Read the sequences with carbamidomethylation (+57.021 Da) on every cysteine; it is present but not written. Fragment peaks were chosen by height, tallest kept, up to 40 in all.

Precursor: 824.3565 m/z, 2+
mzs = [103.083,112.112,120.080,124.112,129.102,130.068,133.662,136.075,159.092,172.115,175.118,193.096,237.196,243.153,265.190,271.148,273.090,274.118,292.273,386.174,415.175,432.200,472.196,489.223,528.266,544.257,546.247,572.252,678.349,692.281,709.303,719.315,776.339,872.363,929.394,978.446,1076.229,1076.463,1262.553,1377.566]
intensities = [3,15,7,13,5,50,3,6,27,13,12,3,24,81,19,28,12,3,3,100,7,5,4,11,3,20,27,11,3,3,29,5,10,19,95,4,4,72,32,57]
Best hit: [Delta:H(2)C(2)]-IMDWFGYYGGPCR
Probability correct: 0.85
Alternative assignments: other (prob. 0.15)
PTMs: an acetaldehyde adduct on the N-terminus
Calculated monoisotopic mass: 1646.7010 Da
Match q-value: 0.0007
Observed mass: 1646.698 Da
Residues whose order the peaks leave open: I1-M2, P11-C12
Fragment ions: 112.112 = a1, 120.080 = immonium F, 136.075 = immonium Y, 159.092 = immonium W, 175.118 = y1, 243.153 = a2, 271.148 = b2, 386.174 = b3, 415.175 = y3-NH3, 432.200 = y3, 472.196 = y4-NH3, 489.223 = y4, 544.257 = a4, 546.247 = y5, 572.252 = b4, 692.281 = y6-NH3, 709.303 = y6, 719.315 = b5, 776.339 = b6, 872.363 = y7, 929.394 = y8, 1076.463 = y9, 1262.553 = y10, 1377.566 = y11

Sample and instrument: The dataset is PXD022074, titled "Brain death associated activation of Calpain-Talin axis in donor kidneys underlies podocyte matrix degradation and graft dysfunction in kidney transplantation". The biological source of the sample is Homo sapiens. Experimental condition: run type: fraction series; material: kidney cortex biopsy, pooled; fraction: gel slice 17. enzyme=trypsin. MS/MS acquired on Q Exactive HF.